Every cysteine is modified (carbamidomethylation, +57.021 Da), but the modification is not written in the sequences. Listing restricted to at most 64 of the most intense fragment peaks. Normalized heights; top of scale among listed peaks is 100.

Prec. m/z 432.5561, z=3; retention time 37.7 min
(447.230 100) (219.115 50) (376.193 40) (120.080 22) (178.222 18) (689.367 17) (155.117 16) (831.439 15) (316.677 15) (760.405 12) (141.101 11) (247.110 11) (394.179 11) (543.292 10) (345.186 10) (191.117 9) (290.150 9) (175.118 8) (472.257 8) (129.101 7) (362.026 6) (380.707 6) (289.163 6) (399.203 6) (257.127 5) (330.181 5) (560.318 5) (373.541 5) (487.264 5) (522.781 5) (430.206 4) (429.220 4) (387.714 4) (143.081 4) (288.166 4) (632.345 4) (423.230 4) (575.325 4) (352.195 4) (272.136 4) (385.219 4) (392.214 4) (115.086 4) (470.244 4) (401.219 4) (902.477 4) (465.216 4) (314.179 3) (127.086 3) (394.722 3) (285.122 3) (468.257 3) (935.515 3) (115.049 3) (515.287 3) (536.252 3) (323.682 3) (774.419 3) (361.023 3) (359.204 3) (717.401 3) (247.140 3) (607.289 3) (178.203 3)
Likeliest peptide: M[Oxidation]VFAAAK[GG]ASNR (99%)
Precursor error: +1.0 ppm
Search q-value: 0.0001
From protein: E3 ubiquitin-protein ligase RNF213 (RNF213, Q63HN8)
Location: 2962-2972
Species: Homo sapiens
Neutral mass: 1294.646 Da
Residues the ladder does not order: M1-V2
Assigned peaks:
- 115.086: int(AA-CO)
- 120.080: F immonium
- 143.081: int(AA)
- 175.118: y1
- 219.115: a2
- 247.110: b2
- 272.136: y2-NH3
- 289.163: y2
- 290.150: int(FAA)
- 314.179: int(AK[GG])
- 330.181: b3-CH4SO
- 345.186: y5^2+
- 376.193: y3
- 380.707: y6^2+
- 385.219: int(AAK[GG])
- 394.179: b3
- 401.219: b4-CH4SO
- 429.220: y4-H2O
- 430.206: y4-NH3
- 447.230: y4
- 465.216: b4
- 472.257: b5-CH4SO
- 536.252: b5
- 543.292: b6-CH4SO
- 607.289: b6
- 689.367: y5
- 760.405: y6
- 831.439: y7
- 902.477: y8

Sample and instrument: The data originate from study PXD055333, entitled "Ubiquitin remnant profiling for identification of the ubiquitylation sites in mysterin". Sample: Homo sapiens. Protein cleavage by trypsin. The spectra come from Orbitrap Fusion Lumos, and fragmentation was by HCD.